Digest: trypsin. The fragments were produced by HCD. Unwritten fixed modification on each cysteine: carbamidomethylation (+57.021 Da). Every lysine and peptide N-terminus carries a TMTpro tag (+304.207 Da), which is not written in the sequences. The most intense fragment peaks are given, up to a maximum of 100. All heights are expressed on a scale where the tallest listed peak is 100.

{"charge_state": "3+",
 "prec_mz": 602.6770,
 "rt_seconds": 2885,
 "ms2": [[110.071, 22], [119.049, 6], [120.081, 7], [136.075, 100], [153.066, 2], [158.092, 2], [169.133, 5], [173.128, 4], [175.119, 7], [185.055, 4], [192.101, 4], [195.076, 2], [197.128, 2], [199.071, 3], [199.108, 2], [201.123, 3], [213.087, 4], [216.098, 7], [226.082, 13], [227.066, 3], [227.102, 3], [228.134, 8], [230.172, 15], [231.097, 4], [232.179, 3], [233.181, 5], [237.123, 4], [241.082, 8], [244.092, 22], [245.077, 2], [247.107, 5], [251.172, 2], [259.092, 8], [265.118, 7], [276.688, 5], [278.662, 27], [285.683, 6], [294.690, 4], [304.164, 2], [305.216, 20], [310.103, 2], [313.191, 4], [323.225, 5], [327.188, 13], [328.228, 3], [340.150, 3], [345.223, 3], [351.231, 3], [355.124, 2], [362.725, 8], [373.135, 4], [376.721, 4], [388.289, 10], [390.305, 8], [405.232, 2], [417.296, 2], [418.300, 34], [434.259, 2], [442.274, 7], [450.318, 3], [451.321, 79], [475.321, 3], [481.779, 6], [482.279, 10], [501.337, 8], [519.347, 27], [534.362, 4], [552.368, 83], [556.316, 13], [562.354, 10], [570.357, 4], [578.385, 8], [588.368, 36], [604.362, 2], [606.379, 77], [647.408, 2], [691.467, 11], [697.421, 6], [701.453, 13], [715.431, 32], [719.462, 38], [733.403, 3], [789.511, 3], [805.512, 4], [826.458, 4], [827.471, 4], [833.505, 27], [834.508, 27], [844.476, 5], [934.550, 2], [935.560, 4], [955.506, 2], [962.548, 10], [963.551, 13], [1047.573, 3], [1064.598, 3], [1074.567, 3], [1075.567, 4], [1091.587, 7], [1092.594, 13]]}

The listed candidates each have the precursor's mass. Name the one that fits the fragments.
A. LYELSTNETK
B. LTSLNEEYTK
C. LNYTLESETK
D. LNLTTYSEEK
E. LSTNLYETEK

LTSLNEEYTK (B). Matched b and y ions: 4 for A, 12 for B, 5 for C, 2 for D and 4 for E.

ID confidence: 0.99
What each peak is: 451.321 (y1), 552.368 (y2), 276.688 (y2^2), 715.431 (y3), 844.476 (y4), 418.300 (b1), 519.347 (b2), 606.379 (b3), 719.462 (b4), 833.505 (b5), 962.548 (b6), 1091.587 (b7), 534.362 (y2-18), 697.421 (y3-18), 826.458 (y4-18), 955.506 (y5-18), 501.337 (b2-18), 588.368 (b3-18), 701.453 (b4-18), 1074.567 (b7-17), 390.305 (a1), 578.385 (a3), 691.467 (a4), 805.512 (a5), 934.550 (a6), 173.128 (internal SL-28), 201.123 (internal SL), 216.098 (internal NE-28), 226.082 (internal NE-18), 228.134 (internal LN), 231.097 (internal EE-28), 237.123 (internal YT-28), 241.082 (internal EE-18), 244.092 (internal NE), 247.107 (internal YT-18), 259.092 (internal EE), 265.118 (internal YT), 355.124 (internal NEE-18), 373.135 (internal NEE), 136.075 (imm. Y), 305.216 (cleaved tag), 834.508 (b5 13C)